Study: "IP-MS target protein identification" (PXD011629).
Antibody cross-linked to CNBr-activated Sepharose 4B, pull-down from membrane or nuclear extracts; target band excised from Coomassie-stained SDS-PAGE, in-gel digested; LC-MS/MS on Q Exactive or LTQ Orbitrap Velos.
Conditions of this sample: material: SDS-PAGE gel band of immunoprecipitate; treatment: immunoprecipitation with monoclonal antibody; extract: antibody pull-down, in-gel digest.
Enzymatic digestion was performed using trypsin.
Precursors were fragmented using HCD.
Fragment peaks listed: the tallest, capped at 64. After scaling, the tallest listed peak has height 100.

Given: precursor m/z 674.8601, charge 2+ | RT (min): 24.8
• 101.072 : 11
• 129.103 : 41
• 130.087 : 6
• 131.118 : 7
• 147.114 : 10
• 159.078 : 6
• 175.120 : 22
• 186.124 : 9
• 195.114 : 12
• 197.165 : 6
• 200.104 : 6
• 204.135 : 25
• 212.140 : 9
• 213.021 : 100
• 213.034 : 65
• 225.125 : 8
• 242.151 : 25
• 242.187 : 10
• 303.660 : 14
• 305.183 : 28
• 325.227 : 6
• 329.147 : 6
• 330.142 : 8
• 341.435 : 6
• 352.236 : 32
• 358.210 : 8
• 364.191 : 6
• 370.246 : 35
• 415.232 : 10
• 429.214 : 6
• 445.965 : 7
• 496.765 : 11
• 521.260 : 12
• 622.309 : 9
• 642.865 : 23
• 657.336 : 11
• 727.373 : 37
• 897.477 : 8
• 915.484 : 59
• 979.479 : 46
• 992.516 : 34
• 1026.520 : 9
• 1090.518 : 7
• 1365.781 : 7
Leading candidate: KLQPM[+15.9949]ITSETGK (prob. 99%)
Calculated monoisotopic mass: 1347.7068 Da; Bonds covered: 7 of 11; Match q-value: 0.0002; Neutral mass: 1347.706 Da; Order not fixed by the main ion series: K1-L2, P4-I6, S8-E9
Peak assignments:
- 101.072: immonium Q
- 129.103: y1-H2O+
- 130.087: y1-NH3+
- 147.114: y1+
- 186.124: y2-H2O+
- 204.135: y2+
- 242.187: b2+
- 305.183: y3+
- 352.236: b3-H2O+
- 370.246: b3+
- 521.260: y5+
- 622.309: y6+
- 642.865: prec-CH4SO++
- 915.484: y9-CH4SO+
- 979.479: y9+
- 1090.518: y10-NH3+
Probable second peptide in the scan: LQEAQMQQGPEAHKEPPAPSQGPGGK [z=4] - b2+ 242.151, y4+ 358.210, y5+ 415.232, y8+ 727.373, y11+ 992.516